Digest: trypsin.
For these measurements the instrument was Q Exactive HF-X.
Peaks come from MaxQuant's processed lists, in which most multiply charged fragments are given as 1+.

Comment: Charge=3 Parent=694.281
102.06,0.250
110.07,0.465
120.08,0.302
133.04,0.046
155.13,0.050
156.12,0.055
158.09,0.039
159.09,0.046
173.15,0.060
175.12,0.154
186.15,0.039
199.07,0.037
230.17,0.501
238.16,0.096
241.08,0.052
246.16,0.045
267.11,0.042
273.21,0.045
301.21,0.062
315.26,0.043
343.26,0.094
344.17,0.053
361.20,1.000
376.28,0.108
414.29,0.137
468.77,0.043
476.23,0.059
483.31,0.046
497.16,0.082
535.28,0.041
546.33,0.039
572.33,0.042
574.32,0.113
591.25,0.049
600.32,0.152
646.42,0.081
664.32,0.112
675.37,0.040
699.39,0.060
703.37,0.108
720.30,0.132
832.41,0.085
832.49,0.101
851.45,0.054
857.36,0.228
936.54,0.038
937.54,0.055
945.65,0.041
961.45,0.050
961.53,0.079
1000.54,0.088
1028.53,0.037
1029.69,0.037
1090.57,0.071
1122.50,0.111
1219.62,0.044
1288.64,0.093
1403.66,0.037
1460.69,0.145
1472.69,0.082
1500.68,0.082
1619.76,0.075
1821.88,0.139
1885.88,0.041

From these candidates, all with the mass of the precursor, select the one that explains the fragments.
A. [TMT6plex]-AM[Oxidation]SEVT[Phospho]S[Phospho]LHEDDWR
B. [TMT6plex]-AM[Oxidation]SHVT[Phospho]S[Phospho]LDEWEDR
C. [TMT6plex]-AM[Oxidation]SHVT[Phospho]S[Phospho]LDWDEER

Answer: A, [TMT6plex]-AM[Oxidation]SEVT[Phospho]S[Phospho]LHEDDWR. Compare the matched b and y ions: 9 for A, 3 for B and 3 for C.

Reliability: 98%
Marked peaks: y2 361.20, whole tag 230.17, immonium H 110.07, immonium E 102.06, y6 857.36, y1 175.12, b4-CH4SO 600.32, y5 720.30, b4 664.32, int. SEVT[Phospho] 497.16, b1 301.21, b5-CH4SO 699.39, y3 476.23, y2-NH3 344.17, y4 591.25, immonium W 159.09, a1 273.21, b3 535.28, y1-NH3 158.09